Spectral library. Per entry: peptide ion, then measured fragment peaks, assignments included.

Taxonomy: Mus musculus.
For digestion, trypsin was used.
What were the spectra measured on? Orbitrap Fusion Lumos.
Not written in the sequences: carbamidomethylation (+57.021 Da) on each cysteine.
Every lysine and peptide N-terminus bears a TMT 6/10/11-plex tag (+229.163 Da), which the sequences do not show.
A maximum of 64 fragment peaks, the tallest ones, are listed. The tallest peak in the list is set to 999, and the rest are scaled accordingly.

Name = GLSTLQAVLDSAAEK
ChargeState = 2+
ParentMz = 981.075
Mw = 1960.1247
mass | Abund | label
--- | --- | ---
120.081 | 42 | 
136.076 | 53 | 
171.113 | 24 | internal AV
173.150 | 32 | 
175.120 | 37 | 
176.160 | 45 | 
186.153 | 40 | 
188.160 | 119 | 
200.104 | 33 | internal QA
215.139 | 26 | internal TL
230.171 | 999 | tag ion
242.151 | 44 | internal LQ
248.181 | 74 | 
256.093 | 30 | 
259.197 | 101 | a1
284.161 | 30 | 
287.192 | 277 | b1
298.141 | 25 | 
299.172 | 27 | internal QAV
307.104 | 37 | 
313.188 | 25 | internal LQA
313.244 | 50 | 
315.131 | 41 | 
325.115 | 80 | 
326.172 | 31 | 
343.126 | 45 | 
372.282 | 245 | a2
376.277 | 426 | y1
400.277 | 350 | b2
450.773 | 26 | 
451.274 | 27 | 
459.314 | 77 | a3
487.309 | 304 | b3
505.320 | 198 | y2
526.322 | 29 | 
544.330 | 75 | 
560.362 | 177 | a4
570.346 | 130 | b4-H2O
576.357 | 152 | y3
588.357 | 401 | b4
647.394 | 86 | y4
657.415 | 27 | 
673.446 | 116 | a5
683.430 | 59 | b5-H2O
701.442 | 279 | b5
718.468 | 95 | 
734.427 | 291 | y5
801.505 | 92 | a6
829.500 | 388 | b6
849.454 | 129 | y6
872.540 | 27 | a7
900.538 | 329 | b7
962.537 | 154 | y7
971.611 | 27 | a8
972.611 | 27 | a8 iso1
999.606 | 177 | b8
1061.605 | 64 | y8
1112.689 | 42 | b9
1132.643 | 46 | y9
1133.646 | 53 | y9 iso1
1227.717 | 96 | b10
1243.683 | 26 | y10-NH3
1260.707 | 28 | y10
1805.003 | 29 | 
Probability: 0.99

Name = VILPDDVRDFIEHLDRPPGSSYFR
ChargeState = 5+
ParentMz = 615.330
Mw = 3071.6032
mass | Abund | label
--- | --- | ---
120.081 | 646 | imm. F
136.076 | 185 | imm. Y
141.459 | 125 | 
158.093 | 151 | y1-NH3
175.119 | 443 | y1
183.592 | 128 | 
188.000 | 113 | 
195.205 | 120 | 
211.145 | 137 | internal LP
215.028 | 131 | 
230.170 | 845 | tag ion
248.181 | 249 | 
269.036 | 135 | 
285.462 | 132 | 
301.244 | 220 | a1
321.124 | 108 | 
329.239 | 862 | b1
340.230 | 122 | 
376.276 | 147 | 
385.222 | 164 | internal LDR
396.994 | 124 | 
407.199 | 130 | y7(2+)
414.328 | 162 | a2
442.323 | 999 | b2
477.910 | 139 | y12(3+)
478.243 | 307 | 
485.253 | 159 | y3
512.073 | 120 | 
533.775 | 359 | y9(2+)
534.277 | 467 | y9(2+) iso1
555.408 | 545 | b3
555.842 | 132 | 
591.289 | 378 | y10(2+)
618.806 | 146 | 
626.860 | 262 | b9(2+)
647.832 | 469 | y11(2+)
648.333 | 695 | y11(2+) iso1
700.395 | 237 | b10(2+)
716.362 | 152 | y12(2+)
716.862 | 260 | y12(2+) iso1
747.263 | 136 | 
757.441 | 199 | 
760.398 | 226 | 
780.880 | 155 | y13(2+)
794.079 | 143 | 
813.388 | 160 | y7
821.455 | 195 | b12(2+)
821.955 | 248 | b12(2+) iso1
841.076 | 254 | 
858.402 | 134 | 
882.513 | 469 | b6
910.442 | 421 | y8
1885.175 | 144 | 
Probability: 0.99

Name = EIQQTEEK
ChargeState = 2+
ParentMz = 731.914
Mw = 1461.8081
mass | Abund | label
--- | --- | ---
120.385 | 46 | 
158.092 | 46 | 
175.119 | 361 | 
176.160 | 111 | 
178.302 | 95 | 
185.092 | 45 | 
188.159 | 95 | 
188.430 | 44 | 
210.268 | 44 | 
223.119 | 125 | 
230.170 | 999 | tag ion
231.375 | 41 | 
239.889 | 42 | 
245.742 | 53 | 
251.114 | 52 | 
271.234 | 42 | 
279.109 | 78 | 
288.204 | 43 | 
295.152 | 46 | 
303.285 | 51 | 
309.436 | 46 | 
320.135 | 62 | 
331.218 | 166 | a1
345.198 | 47 | 
349.272 | 49 | 
359.213 | 531 | b1
376.276 | 327 | y1
435.336 | 51 | 
439.602 | 47 | 
444.302 | 163 | a2
463.309 | 56 | 
472.297 | 213 | b2
473.256 | 115 | 
505.318 | 150 | y2
548.127 | 47 | 
557.538 | 46 | 
586.297 | 64 | 
594.382 | 72 | 
598.324 | 46 | 
600.354 | 205 | b3
607.097 | 46 | 
617.383 | 57 | 
633.404 | 53 | 
634.362 | 72 | y3
682.022 | 64 | 
700.418 | 60 | a4
722.908 | 52 | precursor-H2O(2+)
723.401 | 88 | precursor-NH3(2+)
728.413 | 141 | b4
735.409 | 118 | y4
863.470 | 64 | y5
930.506 | 51 | a6
958.501 | 76 | b6
986.977 | 73 | 
991.523 | 113 | y6
1088.535 | 57 | 
1093.038 | 48 | 
1104.605 | 82 | y7
1135.228 | 48 | 
1288.671 | 79 | 
1304.685 | 100 | 
1305.686 | 159 | 
1308.699 | 112 | 
1355.078 | 47 | 
Probability: 0.99